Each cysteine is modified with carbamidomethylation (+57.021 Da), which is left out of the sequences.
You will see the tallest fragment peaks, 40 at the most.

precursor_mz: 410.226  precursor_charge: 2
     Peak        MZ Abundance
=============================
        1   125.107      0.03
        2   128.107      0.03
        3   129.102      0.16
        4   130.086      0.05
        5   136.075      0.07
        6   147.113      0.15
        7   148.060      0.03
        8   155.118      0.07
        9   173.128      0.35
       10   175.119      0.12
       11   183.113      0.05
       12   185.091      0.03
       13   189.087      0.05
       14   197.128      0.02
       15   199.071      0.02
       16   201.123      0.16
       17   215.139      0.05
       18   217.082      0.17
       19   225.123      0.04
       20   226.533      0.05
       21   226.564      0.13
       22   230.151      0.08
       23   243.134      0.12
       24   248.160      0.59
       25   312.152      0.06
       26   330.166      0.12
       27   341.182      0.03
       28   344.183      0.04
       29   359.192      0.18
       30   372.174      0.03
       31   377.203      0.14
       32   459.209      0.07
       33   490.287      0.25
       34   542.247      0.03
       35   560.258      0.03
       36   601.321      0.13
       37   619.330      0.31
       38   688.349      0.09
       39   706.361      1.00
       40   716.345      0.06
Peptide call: LSELETK - weak or ISELETK - weak
Leucine and isoleucine cannot be told apart here.
Observed mass: 818.437 Da
Assigned peaks for the leading candidate: y(1)-H2O (129.102); y(1)-NH3 (130.086); y(1) (147.113); a(2) (173.128); b(2)-H2O (183.113); int SE-CO (189.087); int SE-H2O (199.071); b(2) (201.123); int EL-CO (215.139); int SE (217.082); int EL-H2O (225.123); y(2)-H2O (230.151); int EL (243.134); y(2) (248.160); b(3)-H2O (312.152); b(3) (330.166); int LET (344.183); y(3)-H2O (359.192); int ELE (372.174); y(3) (377.203); int SELE (459.209); y(4) (490.287); y(5)-H2O (601.321); y(5) (619.330); y(6)-H2O (688.349); y(6) (706.361)

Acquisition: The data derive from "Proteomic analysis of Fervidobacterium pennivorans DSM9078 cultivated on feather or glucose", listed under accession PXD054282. The sample analysed here came from Fervidobacterium pennivorans DSM 9078. Sample conditions: strain: DSM 9078; genome: CP003260. The digesting enzyme was trypsin. Instrument | Orbitrap Exploris 480.